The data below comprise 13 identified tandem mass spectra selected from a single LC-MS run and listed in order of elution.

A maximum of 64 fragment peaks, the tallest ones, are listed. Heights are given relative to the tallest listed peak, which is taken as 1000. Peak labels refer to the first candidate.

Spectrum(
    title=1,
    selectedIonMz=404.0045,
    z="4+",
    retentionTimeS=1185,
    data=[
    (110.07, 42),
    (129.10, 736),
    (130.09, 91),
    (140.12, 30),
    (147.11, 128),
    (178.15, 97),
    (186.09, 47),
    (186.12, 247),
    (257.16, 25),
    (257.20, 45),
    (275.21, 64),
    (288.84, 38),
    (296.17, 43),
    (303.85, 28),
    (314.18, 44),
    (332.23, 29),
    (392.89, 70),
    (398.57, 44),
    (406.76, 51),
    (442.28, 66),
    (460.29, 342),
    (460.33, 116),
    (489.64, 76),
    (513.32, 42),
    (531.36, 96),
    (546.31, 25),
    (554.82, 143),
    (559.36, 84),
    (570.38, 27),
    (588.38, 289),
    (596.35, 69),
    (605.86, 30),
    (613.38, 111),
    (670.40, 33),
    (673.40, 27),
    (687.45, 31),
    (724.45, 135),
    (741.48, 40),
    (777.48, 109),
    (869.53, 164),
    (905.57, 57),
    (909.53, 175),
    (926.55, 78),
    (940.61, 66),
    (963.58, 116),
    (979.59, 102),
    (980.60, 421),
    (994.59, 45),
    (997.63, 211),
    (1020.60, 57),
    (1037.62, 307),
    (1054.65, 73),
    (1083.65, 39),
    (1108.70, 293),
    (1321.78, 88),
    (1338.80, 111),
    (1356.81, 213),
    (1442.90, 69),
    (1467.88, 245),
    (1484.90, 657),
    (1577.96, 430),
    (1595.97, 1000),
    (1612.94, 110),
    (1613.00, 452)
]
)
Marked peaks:
147.11,y1+ +K
275.21,y2+ +K
332.23,y3+ +G
460.29,y5+ +GA
559.36,y6+ +V
673.40,y7+ +N
1356.81,y14+
1484.90,y15+ +K
257.20,b2+ +KK
129.10,b2++
741.48,b7+
940.61,b9+ +KA
1054.65,b10+ +N
1338.80,b14+
489.64,b15+++ +K
130.09,y1-NH3+
1467.88,y15-NH3+
724.45,b7-NH3+
1037.62,b10-NH3+
1321.78,b14-NH3+
1613.00,prec+
186.09,internal GAG
257.16,internal AGK
314.18,internal KAN
Leading candidate: KKVRGTAKANVGAGKK [99%]
Cleavages seen: 9 of 15 | Organism: Homo sapiens

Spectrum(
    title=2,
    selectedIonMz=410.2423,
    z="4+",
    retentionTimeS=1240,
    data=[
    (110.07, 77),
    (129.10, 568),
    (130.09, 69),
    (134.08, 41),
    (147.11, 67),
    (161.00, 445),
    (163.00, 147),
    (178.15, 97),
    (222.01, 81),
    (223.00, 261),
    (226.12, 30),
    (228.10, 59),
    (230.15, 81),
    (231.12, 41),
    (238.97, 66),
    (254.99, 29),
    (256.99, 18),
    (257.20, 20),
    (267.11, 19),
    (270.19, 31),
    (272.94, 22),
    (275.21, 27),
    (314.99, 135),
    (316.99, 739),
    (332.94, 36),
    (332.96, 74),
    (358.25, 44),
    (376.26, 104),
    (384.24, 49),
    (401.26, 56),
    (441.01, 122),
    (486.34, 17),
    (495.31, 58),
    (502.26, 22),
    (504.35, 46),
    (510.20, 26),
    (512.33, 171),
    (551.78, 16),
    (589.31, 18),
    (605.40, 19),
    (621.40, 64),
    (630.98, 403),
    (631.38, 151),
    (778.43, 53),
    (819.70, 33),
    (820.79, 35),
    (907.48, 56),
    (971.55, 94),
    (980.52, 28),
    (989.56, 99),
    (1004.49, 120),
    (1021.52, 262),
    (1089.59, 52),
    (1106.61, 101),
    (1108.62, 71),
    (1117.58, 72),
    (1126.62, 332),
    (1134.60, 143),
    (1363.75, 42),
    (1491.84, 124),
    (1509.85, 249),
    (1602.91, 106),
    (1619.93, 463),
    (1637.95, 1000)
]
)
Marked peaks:
147.11,y1+ +K
275.21,y2+ +K
376.26,y3+ +T
504.35,y4+ +K
989.56,y8+
1126.62,y9+ +H
270.19,b2+ +RL
384.24,b3+ +N
512.33,b4+ +K
778.43,b6+ +HE
907.48,b7+ +E
1021.52,b8+ +N
1134.60,b9+ +L
1363.75,b11+ +KT
1491.84,b12+ +K
129.10,y1-H2O+
130.09,y1-NH3+
257.20,y2-H2O+
358.25,y3-H2O+
486.34,y4-H2O+
971.55,y8-H2O+
1108.62,y9-H2O+
495.31,b4-NH3+
631.38,b5-H2O+
1004.49,b8-NH3+
502.26,b8-H2O++
1117.58,b9-NH3+
1106.61,a9+
1637.95,prec+
510.20,internal HEEN
110.07,imm H
Leading candidate: RLNKHEENLKTKK [99%]
Cleavages seen: 11 of 12 | Organism: Homo sapiens

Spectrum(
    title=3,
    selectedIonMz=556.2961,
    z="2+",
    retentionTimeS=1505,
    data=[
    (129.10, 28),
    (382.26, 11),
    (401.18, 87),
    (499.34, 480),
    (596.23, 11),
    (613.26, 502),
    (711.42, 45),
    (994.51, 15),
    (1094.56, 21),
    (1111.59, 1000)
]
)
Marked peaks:
499.34,y4+
711.42,y6+ +PD
401.18,b3+ +RED
613.26,b5+ +PD
994.51,b8+ +PRK
596.23,b5-NH3+
1111.59,prec+
382.26,internal PRK
Leading candidate: REDPDPRKV [90%]
Cleavages seen: 3 of 8 | Organism: Homo sapiens

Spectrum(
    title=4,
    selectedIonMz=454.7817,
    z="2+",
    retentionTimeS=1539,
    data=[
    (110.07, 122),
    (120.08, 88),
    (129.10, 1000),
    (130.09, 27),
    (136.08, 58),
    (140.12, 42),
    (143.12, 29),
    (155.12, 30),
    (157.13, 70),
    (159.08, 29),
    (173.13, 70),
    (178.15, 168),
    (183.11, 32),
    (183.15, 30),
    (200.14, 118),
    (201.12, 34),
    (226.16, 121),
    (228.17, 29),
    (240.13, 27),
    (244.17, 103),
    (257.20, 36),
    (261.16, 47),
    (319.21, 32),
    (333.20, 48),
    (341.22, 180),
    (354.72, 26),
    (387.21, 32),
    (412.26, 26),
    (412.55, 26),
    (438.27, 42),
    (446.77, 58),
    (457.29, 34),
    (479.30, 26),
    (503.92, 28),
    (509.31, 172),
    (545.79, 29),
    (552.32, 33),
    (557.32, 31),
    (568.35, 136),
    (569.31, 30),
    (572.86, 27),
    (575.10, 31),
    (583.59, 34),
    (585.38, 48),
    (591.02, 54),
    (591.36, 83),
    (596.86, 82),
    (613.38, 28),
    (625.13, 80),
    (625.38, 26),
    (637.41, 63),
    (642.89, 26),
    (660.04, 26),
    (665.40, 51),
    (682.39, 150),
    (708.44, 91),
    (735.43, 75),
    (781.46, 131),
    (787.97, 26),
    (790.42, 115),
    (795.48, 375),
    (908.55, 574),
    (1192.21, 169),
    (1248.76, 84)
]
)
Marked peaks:
244.17,y2+ +PK
341.22,y3+ +P
412.26,y4+ +A
509.31,y5+ +P
637.41,y6+ +K
319.21,y6++
708.44,y7+ +A
354.72,y7++
795.48,y8+ +S
201.12,b2+ +LS
568.35,b6+
665.40,b7+ +P
333.20,b7++
129.10,y1-H2O+
130.09,y1-NH3+
226.16,y2-H2O+
183.11,b2-H2O+
479.30,b5-H2O+
173.13,a2+
908.55,prec+
Leading candidate: LSAKPAPPK [99%]
Cleavages seen: 7 of 8
Another precursor seems to contribute: KVLNPPGGK, 2+, precursor 455.28. Ions: b2+ 228.17, y3+ 261.16, y6+ 569.31, y7+ 682.39, y8+ 781.46

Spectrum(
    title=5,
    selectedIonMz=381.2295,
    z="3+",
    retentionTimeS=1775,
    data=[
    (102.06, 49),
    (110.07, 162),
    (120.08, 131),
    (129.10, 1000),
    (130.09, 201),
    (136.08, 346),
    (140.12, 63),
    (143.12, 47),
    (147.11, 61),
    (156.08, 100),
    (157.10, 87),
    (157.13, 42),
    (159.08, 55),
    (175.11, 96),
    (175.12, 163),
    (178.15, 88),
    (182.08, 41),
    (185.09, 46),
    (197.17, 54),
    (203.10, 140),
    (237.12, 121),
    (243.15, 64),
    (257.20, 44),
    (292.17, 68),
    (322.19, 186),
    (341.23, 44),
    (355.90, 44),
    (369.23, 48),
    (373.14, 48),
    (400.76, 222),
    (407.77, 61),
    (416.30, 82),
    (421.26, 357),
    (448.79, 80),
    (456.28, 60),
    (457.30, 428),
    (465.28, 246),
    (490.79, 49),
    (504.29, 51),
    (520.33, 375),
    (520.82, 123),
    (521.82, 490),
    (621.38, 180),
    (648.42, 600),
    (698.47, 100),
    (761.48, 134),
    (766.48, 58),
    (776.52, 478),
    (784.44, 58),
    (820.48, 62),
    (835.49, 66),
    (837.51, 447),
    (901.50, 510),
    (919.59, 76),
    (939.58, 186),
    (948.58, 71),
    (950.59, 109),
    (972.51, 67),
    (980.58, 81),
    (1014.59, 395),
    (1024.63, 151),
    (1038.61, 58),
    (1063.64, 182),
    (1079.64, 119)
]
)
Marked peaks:
175.12,y1+ +R
322.19,y2+ +F
421.26,y3+ +V
520.33,y4+ +V
648.42,y5+ +K
776.52,y6+ +K
939.58,y7+ +Y
520.82,y8++ +T
203.10,b2+ +TT
185.09,b2-H2O+
175.11,a2+
120.08,imm F
136.08,imm Y
Leading candidate: TTYKKVVFR [99%]
Cleavages seen: 8 of 8 | Organism: Homo sapiens

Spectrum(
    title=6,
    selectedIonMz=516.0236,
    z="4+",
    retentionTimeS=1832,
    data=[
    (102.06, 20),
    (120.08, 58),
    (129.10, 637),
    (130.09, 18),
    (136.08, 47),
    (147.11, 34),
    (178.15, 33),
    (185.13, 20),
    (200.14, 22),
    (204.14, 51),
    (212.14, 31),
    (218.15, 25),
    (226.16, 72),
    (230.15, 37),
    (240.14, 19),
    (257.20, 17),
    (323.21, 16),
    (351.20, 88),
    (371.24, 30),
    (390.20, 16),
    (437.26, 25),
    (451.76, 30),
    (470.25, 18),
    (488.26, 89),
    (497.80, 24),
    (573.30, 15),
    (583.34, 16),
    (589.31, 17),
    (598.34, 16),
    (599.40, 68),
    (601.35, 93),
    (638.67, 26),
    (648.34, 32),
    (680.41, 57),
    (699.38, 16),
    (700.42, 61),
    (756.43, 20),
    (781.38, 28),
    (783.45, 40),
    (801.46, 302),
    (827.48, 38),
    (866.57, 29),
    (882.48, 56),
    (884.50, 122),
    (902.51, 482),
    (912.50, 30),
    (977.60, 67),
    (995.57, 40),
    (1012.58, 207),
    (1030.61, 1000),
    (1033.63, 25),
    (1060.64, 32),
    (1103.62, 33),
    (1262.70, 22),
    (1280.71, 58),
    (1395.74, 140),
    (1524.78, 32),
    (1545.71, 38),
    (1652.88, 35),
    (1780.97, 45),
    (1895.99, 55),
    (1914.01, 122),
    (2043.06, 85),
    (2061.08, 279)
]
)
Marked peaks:
781.38,y6+
977.60,b8+
583.34,b10++ +TS
1280.71,b11+ +D
1395.74,b12+ +D
1524.78,b13+ +E
1652.88,b14+ +K
1780.97,b15+ +K
1895.99,b16+ +D
648.34,y5-H2O+
1060.64,b9-H2O+
1262.70,b11-H2O+
882.48,b15-NH3++
2061.08,prec+
102.06,imm E
120.08,imm F
Leading candidate: TRRPKLPQTSDDEKKDF [90%]
Cleavages seen: 8 of 16 | Organism: Homo sapiens

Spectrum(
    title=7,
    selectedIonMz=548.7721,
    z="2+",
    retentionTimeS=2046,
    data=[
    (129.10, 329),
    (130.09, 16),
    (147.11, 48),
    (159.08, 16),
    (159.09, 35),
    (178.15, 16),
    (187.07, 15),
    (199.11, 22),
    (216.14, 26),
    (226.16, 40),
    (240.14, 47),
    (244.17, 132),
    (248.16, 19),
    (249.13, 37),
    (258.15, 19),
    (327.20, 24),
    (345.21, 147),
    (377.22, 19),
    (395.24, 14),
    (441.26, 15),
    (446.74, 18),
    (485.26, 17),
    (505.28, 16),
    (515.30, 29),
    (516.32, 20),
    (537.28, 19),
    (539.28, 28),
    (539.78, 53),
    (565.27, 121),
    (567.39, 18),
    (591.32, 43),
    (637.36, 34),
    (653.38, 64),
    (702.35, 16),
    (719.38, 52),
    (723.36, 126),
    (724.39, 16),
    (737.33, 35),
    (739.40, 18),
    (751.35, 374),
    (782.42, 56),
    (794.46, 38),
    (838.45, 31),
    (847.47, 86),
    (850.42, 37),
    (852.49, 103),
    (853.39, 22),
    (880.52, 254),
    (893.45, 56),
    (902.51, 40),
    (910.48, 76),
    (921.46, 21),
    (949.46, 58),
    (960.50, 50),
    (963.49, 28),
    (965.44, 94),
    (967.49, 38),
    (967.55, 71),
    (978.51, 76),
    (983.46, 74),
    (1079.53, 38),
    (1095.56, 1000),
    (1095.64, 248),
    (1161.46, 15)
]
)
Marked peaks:
516.32,y4+
653.38,y5+ +H
782.42,y6+ +E
910.48,y7+ +Q
187.07,b2+ +GE
737.33,b6+
850.42,b7+ +I
965.44,b8+ +D
893.45,y7-NH3+
446.74,y7-H2O++
159.08,a2+
Leading candidate: GEQEHRIDL [90%]
Cleavages seen: 7 of 8 | Organism: Homo sapiens
Another precursor seems to contribute: KEAYVQKMV, 2+, precursor 548.30. Ions: y2+ 249.13, b2+ 258.15, y3+ 377.22, y4+ 505.28, b5+ 591.32, b6+ 719.38, y7+ 838.45, b7+ 847.47, y8+ 967.49, b8+ 978.51

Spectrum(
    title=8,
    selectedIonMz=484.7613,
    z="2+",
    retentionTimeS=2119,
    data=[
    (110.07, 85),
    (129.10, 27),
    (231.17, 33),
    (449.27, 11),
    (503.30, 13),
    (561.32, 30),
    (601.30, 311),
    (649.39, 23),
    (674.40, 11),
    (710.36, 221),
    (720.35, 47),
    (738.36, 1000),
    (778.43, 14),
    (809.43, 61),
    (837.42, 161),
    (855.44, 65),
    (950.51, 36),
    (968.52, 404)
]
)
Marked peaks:
231.17,y2+ +VL
601.30,b5+
738.36,b6+ +H
837.42,b7+ +V
720.35,b6-H2O+
710.36,a6+
809.43,a7+
968.52,prec+
110.07,imm H
Leading candidate: REISDHVL [90%]
Cleavages seen: 3 of 7 | Organism: Homo sapiens

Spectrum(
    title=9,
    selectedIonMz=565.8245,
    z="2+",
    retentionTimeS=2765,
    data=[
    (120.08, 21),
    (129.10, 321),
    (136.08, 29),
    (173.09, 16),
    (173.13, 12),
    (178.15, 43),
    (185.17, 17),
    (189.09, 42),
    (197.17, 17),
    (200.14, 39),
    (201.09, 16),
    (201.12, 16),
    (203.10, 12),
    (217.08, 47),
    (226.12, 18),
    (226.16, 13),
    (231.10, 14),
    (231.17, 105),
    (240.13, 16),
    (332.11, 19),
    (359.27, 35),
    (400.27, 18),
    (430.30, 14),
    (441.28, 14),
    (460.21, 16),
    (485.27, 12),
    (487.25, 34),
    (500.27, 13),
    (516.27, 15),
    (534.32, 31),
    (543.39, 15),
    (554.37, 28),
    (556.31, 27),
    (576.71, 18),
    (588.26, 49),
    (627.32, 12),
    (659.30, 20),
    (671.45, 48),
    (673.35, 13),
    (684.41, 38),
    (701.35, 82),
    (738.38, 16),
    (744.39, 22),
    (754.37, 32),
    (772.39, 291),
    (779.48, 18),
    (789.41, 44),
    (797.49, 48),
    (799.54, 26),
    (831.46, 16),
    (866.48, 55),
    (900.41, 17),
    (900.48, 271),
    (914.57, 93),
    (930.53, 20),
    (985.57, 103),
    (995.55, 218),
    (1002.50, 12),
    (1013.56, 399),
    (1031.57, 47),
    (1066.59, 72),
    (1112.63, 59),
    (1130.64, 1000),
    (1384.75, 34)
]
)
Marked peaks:
231.17,y2+ +LV
359.27,y3+ +K
430.30,y4+ +A
543.39,y5+ +L
671.45,y7+ +GA
799.54,y8+ +K
400.27,y8++
914.57,y9+ +D
217.08,b2+ +SE
332.11,b3+ +D
460.21,b4+ +K
588.26,b6+ +GA
701.35,b7+ +L
772.39,b8+ +A
900.48,b9+ +K
1013.56,b10+ +L
754.37,b8-H2O+
995.55,b10-H2O+
189.09,a2+
673.35,a7+
744.39,a8+
985.57,a10+
1130.64,prec+
200.14,internal AK
Leading candidate: SEDKGALAKLV [99%]
Cleavages seen: 8 of 10 | Organism: Homo sapiens

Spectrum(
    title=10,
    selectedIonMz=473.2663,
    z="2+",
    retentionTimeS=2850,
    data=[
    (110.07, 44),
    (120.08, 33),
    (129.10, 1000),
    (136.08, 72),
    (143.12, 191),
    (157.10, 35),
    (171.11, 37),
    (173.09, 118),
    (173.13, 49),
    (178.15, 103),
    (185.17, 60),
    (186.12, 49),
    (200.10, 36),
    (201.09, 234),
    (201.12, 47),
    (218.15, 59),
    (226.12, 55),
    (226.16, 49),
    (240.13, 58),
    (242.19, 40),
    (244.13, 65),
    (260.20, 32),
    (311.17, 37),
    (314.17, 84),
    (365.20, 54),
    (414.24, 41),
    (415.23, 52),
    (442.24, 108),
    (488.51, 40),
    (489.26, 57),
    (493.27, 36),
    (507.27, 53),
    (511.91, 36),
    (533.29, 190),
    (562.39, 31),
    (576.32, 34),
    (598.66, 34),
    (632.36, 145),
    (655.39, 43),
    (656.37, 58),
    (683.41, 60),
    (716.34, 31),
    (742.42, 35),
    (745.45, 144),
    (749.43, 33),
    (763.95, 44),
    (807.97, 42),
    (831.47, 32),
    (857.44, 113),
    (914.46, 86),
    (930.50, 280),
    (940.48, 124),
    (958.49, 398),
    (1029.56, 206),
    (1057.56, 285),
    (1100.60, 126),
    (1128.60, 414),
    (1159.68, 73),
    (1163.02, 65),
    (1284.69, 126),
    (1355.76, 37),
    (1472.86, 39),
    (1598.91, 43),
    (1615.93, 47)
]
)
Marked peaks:
260.20,y2+ +KI
533.29,y5+ +SAD
632.36,y6+ +V
745.45,y7+ +L
201.09,b2+ +AE
314.17,b3+ +L
242.19,y2-H2O+
173.09,a2+
Leading candidate: AELVSADKI [90%]
Cleavages seen: 4 of 8 | Organism: Homo sapiens

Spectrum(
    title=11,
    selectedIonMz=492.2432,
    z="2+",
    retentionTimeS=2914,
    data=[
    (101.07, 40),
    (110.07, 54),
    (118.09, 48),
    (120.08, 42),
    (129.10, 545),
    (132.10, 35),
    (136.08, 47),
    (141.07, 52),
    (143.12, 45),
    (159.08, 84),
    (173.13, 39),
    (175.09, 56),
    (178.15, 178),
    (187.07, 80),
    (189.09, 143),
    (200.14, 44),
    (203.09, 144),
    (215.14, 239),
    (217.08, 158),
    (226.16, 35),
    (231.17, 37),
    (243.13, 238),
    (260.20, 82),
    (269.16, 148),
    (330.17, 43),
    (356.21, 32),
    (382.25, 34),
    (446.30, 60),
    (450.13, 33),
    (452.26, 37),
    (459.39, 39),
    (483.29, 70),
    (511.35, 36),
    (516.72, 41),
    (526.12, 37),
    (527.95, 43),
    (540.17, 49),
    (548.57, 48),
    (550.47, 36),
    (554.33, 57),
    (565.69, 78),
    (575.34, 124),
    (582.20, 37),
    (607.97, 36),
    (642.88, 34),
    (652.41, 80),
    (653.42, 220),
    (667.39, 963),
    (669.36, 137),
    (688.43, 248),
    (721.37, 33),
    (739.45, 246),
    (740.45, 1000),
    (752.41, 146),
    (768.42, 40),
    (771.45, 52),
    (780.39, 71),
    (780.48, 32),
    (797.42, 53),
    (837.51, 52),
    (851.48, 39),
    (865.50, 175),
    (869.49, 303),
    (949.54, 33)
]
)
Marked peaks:
132.10,y1+ +L
269.16,y2+ +H
382.25,y3+ +I
483.29,y4+ +T
554.33,y5+ +A
669.36,y6+ +D
797.42,y7+ +Q
187.07,b2+ +GE
780.39,y7-NH3+
159.08,a2+
101.07,imm Q
110.07,imm H
Leading candidate: GEQDATIHL [90%]
Cleavages seen: 7 of 8 | Organism: Homo sapiens

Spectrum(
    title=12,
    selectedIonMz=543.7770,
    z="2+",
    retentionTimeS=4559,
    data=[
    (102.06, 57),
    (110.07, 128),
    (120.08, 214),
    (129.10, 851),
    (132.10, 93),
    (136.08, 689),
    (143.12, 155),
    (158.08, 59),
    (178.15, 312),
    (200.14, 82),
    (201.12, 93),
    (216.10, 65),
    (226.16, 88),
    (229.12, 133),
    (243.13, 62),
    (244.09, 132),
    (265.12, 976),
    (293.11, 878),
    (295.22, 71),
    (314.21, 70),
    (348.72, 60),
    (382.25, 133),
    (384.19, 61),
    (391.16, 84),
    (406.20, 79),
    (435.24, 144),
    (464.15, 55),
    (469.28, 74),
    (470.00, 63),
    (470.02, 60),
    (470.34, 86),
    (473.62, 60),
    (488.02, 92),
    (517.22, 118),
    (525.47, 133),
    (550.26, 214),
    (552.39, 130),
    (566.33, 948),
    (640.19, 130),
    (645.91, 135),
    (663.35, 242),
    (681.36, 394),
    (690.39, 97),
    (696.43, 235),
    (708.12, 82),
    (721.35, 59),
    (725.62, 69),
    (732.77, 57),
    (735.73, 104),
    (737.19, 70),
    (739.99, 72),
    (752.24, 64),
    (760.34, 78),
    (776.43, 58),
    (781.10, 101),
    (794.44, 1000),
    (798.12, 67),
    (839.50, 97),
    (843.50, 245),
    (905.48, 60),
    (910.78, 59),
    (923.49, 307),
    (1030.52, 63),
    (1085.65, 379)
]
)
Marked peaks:
132.10,y1+ +L
382.25,y3+ +HL
469.28,y4+ +S
566.33,y5+ +P
681.36,y6+ +D
794.44,y7+ +L
923.49,y8+ +E
293.11,b2+ +YE
406.20,b3+ +L
663.35,y6-H2O+
776.43,y7-H2O+
905.48,y8-H2O+
265.12,a2+
201.12,internal LD-CO
229.12,internal LD
243.13,internal EL
435.24,internal PSHL
102.06,imm E
110.07,imm H
136.08,imm Y
Leading candidate: YELDPSHLL [99%]
Cleavages seen: 7 of 8 | Organism: Homo sapiens

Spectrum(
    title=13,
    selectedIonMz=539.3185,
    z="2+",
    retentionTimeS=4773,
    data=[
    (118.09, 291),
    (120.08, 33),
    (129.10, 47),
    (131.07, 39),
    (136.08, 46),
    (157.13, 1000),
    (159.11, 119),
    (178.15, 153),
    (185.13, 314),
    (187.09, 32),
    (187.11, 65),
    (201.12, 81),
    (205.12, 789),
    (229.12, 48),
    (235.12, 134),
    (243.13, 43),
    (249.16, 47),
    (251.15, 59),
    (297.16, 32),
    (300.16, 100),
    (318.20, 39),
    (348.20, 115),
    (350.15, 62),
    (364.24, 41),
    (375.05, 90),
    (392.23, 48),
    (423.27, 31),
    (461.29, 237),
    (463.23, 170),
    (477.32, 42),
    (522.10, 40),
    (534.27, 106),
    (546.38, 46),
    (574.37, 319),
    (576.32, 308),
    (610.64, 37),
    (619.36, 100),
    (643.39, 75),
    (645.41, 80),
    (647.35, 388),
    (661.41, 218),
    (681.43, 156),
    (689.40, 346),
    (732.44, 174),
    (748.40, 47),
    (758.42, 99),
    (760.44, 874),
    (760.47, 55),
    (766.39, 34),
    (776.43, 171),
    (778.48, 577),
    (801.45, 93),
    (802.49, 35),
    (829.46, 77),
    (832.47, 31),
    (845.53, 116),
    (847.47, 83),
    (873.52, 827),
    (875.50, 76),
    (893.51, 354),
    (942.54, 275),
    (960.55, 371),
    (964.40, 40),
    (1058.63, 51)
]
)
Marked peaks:
118.09,y1+ +V
205.12,y2+ +S
318.20,y3+ +L
681.43,y6+ +HLL
778.48,y7+ +P
893.51,y8+ +D
185.13,b2+ +AI
300.16,b3+ +D
534.27,b5+ +PH
647.35,b6+ +L
760.44,b7+ +L
873.52,b8+ +L
960.55,b9+ +S
187.11,y2-H2O+
760.47,y7-H2O+
875.50,y8-H2O+
942.54,b9-H2O+
157.13,a2+
619.36,a6+
732.44,a7+
845.53,a8+
201.12,internal LS
229.12,internal ID
235.12,internal PH
251.15,internal HL
348.20,internal PHL
350.15,internal DPH
364.24,internal HLL
461.29,internal PHLL
463.23,internal IDPH
477.32,internal HLLL
574.37,internal PHLLL
661.41,internal PHLLLS
Leading candidate: AIDPHLLLSV [99%]
Cleavages seen: 8 of 9 | Organism: Homo sapiens

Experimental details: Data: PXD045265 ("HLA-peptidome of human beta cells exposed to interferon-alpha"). Source organism: Homo sapiens. The sample: strain: ECN90 beta-cell line; material: pancreatic beta cells; treatment: interferon-alpha; fraction: odd HPLC fractions pool. Protease digestion: not performed. The spectra were recorded on Q Exactive HF.